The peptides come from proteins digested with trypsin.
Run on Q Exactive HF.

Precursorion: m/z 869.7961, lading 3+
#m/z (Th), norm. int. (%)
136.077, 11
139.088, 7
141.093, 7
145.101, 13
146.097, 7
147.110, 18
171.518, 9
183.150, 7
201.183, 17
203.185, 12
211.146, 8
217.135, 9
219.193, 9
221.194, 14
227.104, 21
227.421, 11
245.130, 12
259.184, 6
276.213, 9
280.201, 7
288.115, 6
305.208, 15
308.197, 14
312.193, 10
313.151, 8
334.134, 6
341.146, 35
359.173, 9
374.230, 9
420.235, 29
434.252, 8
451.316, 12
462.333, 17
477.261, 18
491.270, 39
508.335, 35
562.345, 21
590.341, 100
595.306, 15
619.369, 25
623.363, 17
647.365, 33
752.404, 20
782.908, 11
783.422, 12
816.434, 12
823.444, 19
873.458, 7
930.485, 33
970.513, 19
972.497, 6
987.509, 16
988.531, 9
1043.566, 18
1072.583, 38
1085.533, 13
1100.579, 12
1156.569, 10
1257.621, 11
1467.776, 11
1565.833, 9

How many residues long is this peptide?
It has 18 residues.

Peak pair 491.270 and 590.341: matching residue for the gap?
The gap is 99.071, which matches valine (V), residue mass 99.068.

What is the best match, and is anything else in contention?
{"[+304.2054]-DAVPENLPPLTADFAED[+57.0215]K[+304.2054]": "90%"}

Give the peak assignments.
590.341 = b3, 491.270 = b2, 341.146 = internal PEN, 930.485 = b6, 420.235 = b1, 562.345 = a3, 227.104 = internal PE, 752.404 = y3, 970.513 = y5, 823.444 = y4, 1043.566 = b7, 623.363 = y2, 595.306 = internal PPLTAD, 308.197 = internal LPP, 1085.533 = y6, 816.434 = b5, 451.316 = y1, 1467.776 = y10, 1257.621 = y8, 782.908 = y11^2+, 312.193 = internal PLT, 1156.569 = y7

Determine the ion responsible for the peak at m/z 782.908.
The annotation at m/z 782.908 is y11^2+, which stands for the last 11 residues (PPLTADFAEDK), charge 2+.

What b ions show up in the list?
b1, b2, b3, b5, b6 and b7.

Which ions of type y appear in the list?
y1, y2, y3, y4, y5, y6, y7, y8, y10 and y11.

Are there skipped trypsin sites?
No missed cleavages.